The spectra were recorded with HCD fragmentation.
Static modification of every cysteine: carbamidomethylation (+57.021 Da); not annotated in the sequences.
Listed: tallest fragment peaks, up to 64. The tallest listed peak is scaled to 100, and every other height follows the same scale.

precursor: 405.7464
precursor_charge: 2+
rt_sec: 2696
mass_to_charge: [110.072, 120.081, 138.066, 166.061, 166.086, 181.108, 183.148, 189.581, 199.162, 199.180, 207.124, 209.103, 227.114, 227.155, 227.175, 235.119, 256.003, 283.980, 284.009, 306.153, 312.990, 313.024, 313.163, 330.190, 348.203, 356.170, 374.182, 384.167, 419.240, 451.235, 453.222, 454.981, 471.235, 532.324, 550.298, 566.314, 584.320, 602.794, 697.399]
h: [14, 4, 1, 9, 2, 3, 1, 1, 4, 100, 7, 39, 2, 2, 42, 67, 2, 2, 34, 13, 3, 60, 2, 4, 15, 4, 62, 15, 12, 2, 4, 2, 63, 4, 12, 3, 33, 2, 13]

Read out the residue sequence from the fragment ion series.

The precursor has m/z 405.7464 and charge 2+, which gives a neutral mass of 809.478 Da.

We read the y series from the C-terminus, starting from water plus a proton (19.018):
y1 166.086: +147.068 = F
y3 374.182: +208.096 = tentatively A + H, order unknown
y4 471.235: +97.053 = P
y5 584.320: +113.085 = L/I
y6 697.399: +113.079 = L/I
From the last y ion to the whole peptide (MH+): 113.09 = L/I

Together the steps give LLLP{208.096}F, with each open stretch written as its mass. L stands for leucine or isoleucine, which have the same mass.

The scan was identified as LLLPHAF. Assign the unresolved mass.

HA weighs 208.096, for the gap of 208.096.
Calculated mass 809.480 Da; observed 809.478 Da.

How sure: very strong, 99%
Peak identities: 110.072 is immonium H | 120.081 is immonium F | 166.086 is y1 | 181.108 is internal-HA-CO | 199.180 is a2 | 207.124 is internal-PH-CO | 209.103 is internal-HA | 227.175 is b2 | 235.119 is internal-PH | 306.153 is internal-PHA | 348.203 is internal-LPH | 356.170 is y3-H2O | 374.182 is y3 | 419.240 is internal-LPHA | 453.222 is y4-H2O | 471.235 is y4 | 584.320 is y5 | 697.399 is y6